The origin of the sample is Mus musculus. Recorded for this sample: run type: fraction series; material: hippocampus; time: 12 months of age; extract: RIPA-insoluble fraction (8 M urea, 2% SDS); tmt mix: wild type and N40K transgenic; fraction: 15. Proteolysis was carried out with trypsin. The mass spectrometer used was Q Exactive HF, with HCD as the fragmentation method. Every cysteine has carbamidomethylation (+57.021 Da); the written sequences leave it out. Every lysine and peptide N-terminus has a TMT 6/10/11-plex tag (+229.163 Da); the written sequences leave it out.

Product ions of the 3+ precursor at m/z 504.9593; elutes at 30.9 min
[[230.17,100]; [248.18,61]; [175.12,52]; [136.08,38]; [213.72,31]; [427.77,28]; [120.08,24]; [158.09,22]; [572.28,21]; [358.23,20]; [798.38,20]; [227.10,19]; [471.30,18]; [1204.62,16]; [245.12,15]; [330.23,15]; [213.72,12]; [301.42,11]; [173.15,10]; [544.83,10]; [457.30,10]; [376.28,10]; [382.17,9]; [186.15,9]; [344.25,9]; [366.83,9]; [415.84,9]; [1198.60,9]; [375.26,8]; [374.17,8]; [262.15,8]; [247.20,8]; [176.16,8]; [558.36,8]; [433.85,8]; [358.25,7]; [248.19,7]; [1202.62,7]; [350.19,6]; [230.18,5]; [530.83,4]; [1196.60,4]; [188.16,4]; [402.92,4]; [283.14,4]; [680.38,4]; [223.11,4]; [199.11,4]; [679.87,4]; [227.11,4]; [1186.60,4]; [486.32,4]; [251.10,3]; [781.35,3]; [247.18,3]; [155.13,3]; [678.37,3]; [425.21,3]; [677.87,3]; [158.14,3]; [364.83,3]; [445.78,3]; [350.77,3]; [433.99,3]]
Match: QKPEFYSR (confidence 99%)
Formula: C64[13C]8H111N15[15N]2O18 | Explained intensity: 49% | Backbone bonds with an ion: 6 of 7 | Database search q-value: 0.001 | Protein match: Pleckstrin homology-like domain family B member 2 (Phldb2, Q8K1N2) | Organism: Mus musculus
Assigned peaks: y1+ at 175.12, y2+ at 262.15, y3+ at 425.21, y4+ at 572.28, y6+ at 798.38, b1+ at 358.23, b2++ at 358.25, b4++ at 471.30, b5++ at 544.83, y1-NH3+ at 158.09, y2-NH3+ at 245.12, y6-NH3+ at 781.35, a1+ at 330.23, PEF internal at 374.17, Imm-F at 120.08, Imm-Y at 136.08, whole tag at 230.17